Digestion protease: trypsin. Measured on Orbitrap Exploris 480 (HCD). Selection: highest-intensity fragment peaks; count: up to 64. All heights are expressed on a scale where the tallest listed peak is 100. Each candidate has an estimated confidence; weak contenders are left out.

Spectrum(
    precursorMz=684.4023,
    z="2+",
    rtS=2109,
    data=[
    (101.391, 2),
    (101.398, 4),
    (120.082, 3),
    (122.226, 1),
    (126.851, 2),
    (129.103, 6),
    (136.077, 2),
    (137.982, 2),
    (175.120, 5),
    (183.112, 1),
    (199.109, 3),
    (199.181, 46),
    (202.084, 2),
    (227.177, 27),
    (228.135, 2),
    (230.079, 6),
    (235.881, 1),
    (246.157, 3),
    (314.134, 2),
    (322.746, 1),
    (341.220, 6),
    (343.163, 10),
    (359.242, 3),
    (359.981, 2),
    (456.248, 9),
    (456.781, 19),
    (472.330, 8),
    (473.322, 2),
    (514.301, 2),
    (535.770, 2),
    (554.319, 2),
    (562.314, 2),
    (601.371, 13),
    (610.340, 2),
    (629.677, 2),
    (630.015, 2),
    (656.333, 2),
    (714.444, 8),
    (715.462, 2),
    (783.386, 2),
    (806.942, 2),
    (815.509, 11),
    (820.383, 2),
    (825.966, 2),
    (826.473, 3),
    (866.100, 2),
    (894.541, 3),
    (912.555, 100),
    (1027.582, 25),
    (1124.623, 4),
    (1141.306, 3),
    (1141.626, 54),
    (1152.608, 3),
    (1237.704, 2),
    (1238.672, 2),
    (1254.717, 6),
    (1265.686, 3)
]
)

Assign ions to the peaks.
175.120 [y1], 246.157 [y2], 359.242 [y3], 472.330 [y4], 601.371 [y5], 815.509 [y7], 912.555 [y8], 456.781 [y8(2+)], 1027.582 [y9], 514.301 [y9(2+)], 1141.626 [y10], 1254.717 [y11], 227.177 [b2], 341.220 [b3], 456.248 [b4], 894.541 [y8-H2O], 562.314 [y10-H2O(2+)], 199.181 [a2], 199.109 [int PT], 202.084 [int ND-CO], 228.135 [int LN], 230.079 [int ND], 314.134 [int DPT], 343.163 [int LND], 554.319 [int PTLEL]

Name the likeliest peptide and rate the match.
ILNDPTLELLAR - 0.99

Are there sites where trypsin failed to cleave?
Missed sites: 0.

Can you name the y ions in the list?
y1, y2, y3, y4, y5, y7, y8, y9, y10 and y11.

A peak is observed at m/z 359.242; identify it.
m/z 359.242 corresponds to y3, i.e. the last 3 residues (LAR), charge 1+.